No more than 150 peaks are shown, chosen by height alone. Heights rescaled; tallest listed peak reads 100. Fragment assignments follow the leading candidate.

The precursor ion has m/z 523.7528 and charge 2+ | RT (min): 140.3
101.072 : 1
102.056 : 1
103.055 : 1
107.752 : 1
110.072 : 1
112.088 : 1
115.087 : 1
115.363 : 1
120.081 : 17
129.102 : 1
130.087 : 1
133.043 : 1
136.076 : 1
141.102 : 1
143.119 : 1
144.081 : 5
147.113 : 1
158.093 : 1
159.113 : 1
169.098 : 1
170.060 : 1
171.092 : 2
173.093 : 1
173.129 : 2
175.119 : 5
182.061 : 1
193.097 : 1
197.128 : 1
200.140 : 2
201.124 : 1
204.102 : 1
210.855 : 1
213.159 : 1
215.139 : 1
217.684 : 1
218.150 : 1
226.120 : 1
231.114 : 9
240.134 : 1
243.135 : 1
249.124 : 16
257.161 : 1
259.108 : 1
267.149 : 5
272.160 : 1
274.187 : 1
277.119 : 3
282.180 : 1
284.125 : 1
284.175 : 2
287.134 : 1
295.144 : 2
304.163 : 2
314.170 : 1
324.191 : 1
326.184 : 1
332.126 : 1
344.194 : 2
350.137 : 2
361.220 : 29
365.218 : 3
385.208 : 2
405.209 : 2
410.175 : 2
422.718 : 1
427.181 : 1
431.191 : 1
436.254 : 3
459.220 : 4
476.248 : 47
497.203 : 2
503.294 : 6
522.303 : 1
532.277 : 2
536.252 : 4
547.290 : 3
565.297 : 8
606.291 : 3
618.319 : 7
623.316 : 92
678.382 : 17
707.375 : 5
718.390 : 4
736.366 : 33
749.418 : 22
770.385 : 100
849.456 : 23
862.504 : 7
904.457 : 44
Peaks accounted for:
175.119 → y1
274.187 → y2
361.220 → y3
476.248 → y4
623.316 → y5
770.385 → y6
277.119 → b2
158.093 → y1-NH3
257.161 → y2-NH3
344.194 → y3-NH3
459.220 → y4-NH3
606.291 → y5-NH3
259.108 → b2-H2O
102.056 → a1
249.124 → a2
267.149 → internal-FF-CO
295.144 → internal-FF
332.126 → internal-FDS-H2O
350.137 → internal-FDS
410.175 → internal-FFD
497.203 → internal-FFDS
112.088 → immonium R-NH3
120.081 → immonium F
Best candidate: EFFFDSVR, probability 0.99
Mods: none | Molecular formula: C50H67N11O14 | Precursor mass error: +4.0 ppm | Backbone bonds with an ion: 6 of 7 | Measured neutral mass: 1045.491 Da | Order taken from the database: E1-F2

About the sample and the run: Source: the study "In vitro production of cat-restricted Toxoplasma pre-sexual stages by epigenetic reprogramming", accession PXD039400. Species in the dataset: Homo sapiens and Toxoplasma gondii RH. Sample details: strain: RH AP2XII-1 mAID / AP2XI-2 mAID; material: infected human foreskin fibroblast cells; genotype: AP2XII-1 and AP2XI-2 conditional double knockdown (auxin-inducible degron); treatment: indole-3-acetic acid (AP2 depletion); time: 48 h; medium: DMEM with 10% fetal bovine serum. Proteolytic enzyme: trypsin. The instrument used was Q Exactive HF.